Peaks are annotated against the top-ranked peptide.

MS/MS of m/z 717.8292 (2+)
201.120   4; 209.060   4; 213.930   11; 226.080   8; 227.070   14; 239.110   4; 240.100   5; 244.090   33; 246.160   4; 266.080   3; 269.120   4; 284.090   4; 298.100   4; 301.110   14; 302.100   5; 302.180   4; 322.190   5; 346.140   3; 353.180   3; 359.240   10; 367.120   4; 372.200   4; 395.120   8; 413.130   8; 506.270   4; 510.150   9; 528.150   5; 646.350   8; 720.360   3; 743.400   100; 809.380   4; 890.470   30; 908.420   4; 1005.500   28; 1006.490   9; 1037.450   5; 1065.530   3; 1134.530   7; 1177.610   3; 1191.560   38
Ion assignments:
| m/z | ion |
|---|---|
| 246.160 | y2+ +AR |
| 359.240 | y3+ +L |
| 646.350 | y6+ +ASE |
| 743.400 | y7+ +P |
| 372.200 | y7++ |
| 890.470 | y8+ +F |
| 1005.500 | y9+ +D |
| 1134.530 | y10+ +E |
| 1191.560 | y11+ +G |
| 244.090 | b2+ +DQ |
| 301.110 | b3+ +G |
| 226.080 | b2-H2O+ |
| 227.070 | b2-NH3+ |
| 284.090 | b3-NH3+ |
| 413.130 | b4-NH3+ |
| 528.150 | b5-NH3+ |
| 302.100 | internal GED |
Peptide: DQGEDFPASELAR
Est. probability: 0.99
Close rivals: none
Modifications: none | Molecular formula: C60H91N17O24 | Explained intensity: 74% | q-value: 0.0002 | Protein match: Endoplasmic reticulum resident protein 29 (Erp29, P52555) | Organism: Rattus norvegicus | Cleavage: one end was not made by the enzyme | Order taken from the database: D1-Q2, A8-E10, A12-R13

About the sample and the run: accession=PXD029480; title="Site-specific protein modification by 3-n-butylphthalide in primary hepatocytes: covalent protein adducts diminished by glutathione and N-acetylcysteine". Species sampled: Rattus norvegicus. The proteins had been digested by trypsin. Instrument for these spectra: Q Exactive HF-X.